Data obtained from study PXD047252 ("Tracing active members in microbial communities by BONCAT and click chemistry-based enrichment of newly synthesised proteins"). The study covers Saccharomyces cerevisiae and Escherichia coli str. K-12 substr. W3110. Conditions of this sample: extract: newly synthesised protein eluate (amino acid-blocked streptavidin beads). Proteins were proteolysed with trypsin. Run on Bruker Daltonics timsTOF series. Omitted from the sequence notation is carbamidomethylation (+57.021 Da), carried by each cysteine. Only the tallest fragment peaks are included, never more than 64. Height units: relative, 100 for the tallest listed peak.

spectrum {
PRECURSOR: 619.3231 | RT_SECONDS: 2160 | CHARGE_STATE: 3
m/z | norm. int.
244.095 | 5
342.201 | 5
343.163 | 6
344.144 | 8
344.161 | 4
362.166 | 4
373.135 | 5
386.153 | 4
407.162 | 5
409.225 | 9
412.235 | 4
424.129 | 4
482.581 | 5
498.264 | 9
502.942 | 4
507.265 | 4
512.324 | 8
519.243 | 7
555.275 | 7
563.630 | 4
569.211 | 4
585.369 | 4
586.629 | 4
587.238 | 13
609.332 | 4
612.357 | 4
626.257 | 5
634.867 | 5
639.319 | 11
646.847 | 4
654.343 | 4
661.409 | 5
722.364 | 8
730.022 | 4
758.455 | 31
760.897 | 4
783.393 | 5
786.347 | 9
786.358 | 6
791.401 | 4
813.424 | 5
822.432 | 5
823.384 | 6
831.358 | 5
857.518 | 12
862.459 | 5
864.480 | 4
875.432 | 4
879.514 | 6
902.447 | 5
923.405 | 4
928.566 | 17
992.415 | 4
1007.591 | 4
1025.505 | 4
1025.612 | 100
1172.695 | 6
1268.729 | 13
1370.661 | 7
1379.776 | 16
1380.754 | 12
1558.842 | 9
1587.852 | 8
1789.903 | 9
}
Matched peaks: 661.409 y5; 758.455 y6 +P; 857.518 y7 +V; 928.566 y8 +A; 1025.612 y9 +P; 1172.695 y10 +F; 344.144 b3 +VDE; 587.238 b5 +DQ; 831.358 b7 +PF; 1007.591 y9-H2O; 1379.776 y12-H2O; 1380.754 y12-NH3; 569.211 b5-H2O; 244.095 DQ internal; 373.135 EDQ internal; 412.235 PKW internal; 612.357 PKWSI internal
Sequence: VDEDQPFPAVPKWSIK
How sure: very strong
Precursor error: -2.2 ppm
Explained intensity: 48%
Backbone bonds with an ion: 8 of 15
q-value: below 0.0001
Precursor neutral mass: 1854.947 Da